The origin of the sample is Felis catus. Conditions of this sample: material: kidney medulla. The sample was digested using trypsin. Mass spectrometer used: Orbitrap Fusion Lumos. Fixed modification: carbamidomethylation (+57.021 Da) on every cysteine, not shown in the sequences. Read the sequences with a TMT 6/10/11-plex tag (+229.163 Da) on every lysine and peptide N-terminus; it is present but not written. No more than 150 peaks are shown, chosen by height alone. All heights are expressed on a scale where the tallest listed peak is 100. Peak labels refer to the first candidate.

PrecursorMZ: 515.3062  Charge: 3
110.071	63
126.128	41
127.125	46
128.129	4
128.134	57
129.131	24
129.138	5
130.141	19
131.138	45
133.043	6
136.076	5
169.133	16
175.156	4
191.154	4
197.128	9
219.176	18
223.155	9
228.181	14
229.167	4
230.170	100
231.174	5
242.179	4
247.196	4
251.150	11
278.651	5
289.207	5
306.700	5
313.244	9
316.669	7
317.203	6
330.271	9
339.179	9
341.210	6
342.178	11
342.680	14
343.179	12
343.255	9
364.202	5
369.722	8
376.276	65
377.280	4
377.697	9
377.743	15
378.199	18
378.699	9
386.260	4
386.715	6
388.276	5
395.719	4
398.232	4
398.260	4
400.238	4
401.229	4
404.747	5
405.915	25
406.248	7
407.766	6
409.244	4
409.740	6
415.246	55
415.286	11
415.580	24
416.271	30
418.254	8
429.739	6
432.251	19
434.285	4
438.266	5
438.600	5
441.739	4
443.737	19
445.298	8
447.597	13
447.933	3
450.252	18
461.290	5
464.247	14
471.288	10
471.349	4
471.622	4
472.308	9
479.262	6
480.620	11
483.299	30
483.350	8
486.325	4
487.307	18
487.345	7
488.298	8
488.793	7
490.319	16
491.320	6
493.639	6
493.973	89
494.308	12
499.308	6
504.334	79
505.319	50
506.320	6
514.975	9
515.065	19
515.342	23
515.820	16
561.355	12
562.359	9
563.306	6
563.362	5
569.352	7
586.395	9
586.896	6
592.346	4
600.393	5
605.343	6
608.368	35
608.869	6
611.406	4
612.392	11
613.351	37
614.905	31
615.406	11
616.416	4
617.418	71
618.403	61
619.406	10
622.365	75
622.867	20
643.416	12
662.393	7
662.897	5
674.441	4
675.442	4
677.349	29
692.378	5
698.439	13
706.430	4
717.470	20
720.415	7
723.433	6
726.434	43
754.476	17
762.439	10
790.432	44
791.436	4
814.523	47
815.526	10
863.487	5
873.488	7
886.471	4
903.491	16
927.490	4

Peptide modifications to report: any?
Yes, it has oxidation on M2.

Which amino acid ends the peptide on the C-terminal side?
Lysine, symbol K.

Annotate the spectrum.
110.071 is immonium H, 126.128 is tag reporter, 127.125 is tag reporter, 128.129 is tag reporter, 128.134 is tag reporter, 129.131 is tag reporter, 129.138 is tag reporter, 130.141 is tag reporter, 131.138 is tag reporter, 230.170 is intact tag, 231.174 is intact tag isotope, 289.207 is a(1), 317.203 is b(1), 376.276 is y(1), 377.280 is y(1) isotope, 377.743 is y(4)^2+, 400.238 is b(2)-CH4SO, 434.285 is y(5)^2+, 464.247 is b(6)^2+, 486.325 is y(2)-H2O, 487.307 is y(2)-NH3, 493.973 is precursor-CH4SO^3+, 494.308 is precursor-CH4SO^3+ isotope, 499.308 is b(3)-CH4SO, 504.334 is y(2), 563.306 is b(3), 600.393 is y(3)-NH3, 613.351 is b(4)-CH4SO, 617.418 is y(3), 677.349 is b(4), 726.434 is b(5)-CH4SO, 754.476 is y(4), 762.439 is a(5), 790.432 is b(5), 791.436 is b(5) isotope, 927.490 is b(6)

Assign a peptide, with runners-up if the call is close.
{"SM[Oxidation]VNLHIQK": 0.98}

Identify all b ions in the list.
b1, b3, b4, b5 and b6.

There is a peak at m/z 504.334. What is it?
The peak at m/z 504.334 is assigned to y(2), which represents the last 2 residues (QK), charge 1+.

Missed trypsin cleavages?
No.

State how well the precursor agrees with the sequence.
Calculation gives m/z 515.3059, hence an error of +0.6 ppm.